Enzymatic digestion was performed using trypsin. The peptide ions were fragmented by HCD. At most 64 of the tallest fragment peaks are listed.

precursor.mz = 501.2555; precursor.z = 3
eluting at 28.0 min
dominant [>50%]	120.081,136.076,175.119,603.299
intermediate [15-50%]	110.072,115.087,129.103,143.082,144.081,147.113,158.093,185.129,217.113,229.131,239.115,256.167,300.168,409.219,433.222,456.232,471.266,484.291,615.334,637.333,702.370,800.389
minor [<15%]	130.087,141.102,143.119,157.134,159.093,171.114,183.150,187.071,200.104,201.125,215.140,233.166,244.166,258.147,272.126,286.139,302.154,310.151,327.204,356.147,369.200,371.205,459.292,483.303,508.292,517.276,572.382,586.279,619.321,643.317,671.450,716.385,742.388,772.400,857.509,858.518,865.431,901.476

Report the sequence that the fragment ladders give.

The precursor, m/z 501.2555 with charge state 3+, has neutral mass 1500.745 Da.

y-ion series, C-terminus onward, starting at 19.018 (water plus a proton):
y1 175.119: +156.101 = R
y3 369.200: +194.081 = tentatively G + H, order unknown
y4 456.232: +87.032 = S
y5 603.299: +147.067 = F
y6 702.370: +99.071 = V
y7 865.431: +163.061 = Y
Delta mass, final y ion to intact peptide (MH+): 636.32 = residues not identified by this step

Reading from the N-terminal end, the b series starts at a proton (1.007):
b2 239.115: +238.108 = tentatively H + T, order unknown
b3 310.151: +71.036 = A
b4 409.219: +99.068 = V
b5 508.292: +99.073 = V
b6 637.333: +129.041 = E
b7 800.389: +163.056 = Y

The steps fix [238.108]AVVEYVFS[194.081]R, where a mass stands for residues that they leave open.

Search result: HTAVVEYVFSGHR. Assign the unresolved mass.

HT weighs 238.107, for the gap of 238.108.
GH weighs 194.080, for the gap of 194.081.
The whole peptide comes to 1500.747 Da, against 1500.745 measured.

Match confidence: 0.99
Identified fragments:
- 110.072: Imm-H
- 120.081: Imm-F
- 136.076: Imm-Y
- 143.119: internal AV-CO
- 158.093: y1-NH3
- 171.114: internal AV
- 175.119: y1
- 239.115: b2
- 302.154: y5 2+
- 310.151: b3
- 369.200: y3
- 409.219: b4
- 433.222: y7 2+
- 456.232: y4
- 508.292: b5
- 586.279: y5-NH3
- 603.299: y5
- 619.321: b6-H2O
- 637.333: b6
- 702.370: y6
- 772.400: a7
- 800.389: b7
- 865.431: y7
Likely also present: AAGEVLALQK, 2+, precursor 500.29. Ions: b2 143.082, y1 147.113, b3 200.104, y4 459.292, y5 572.382, y6 671.450, y8 857.509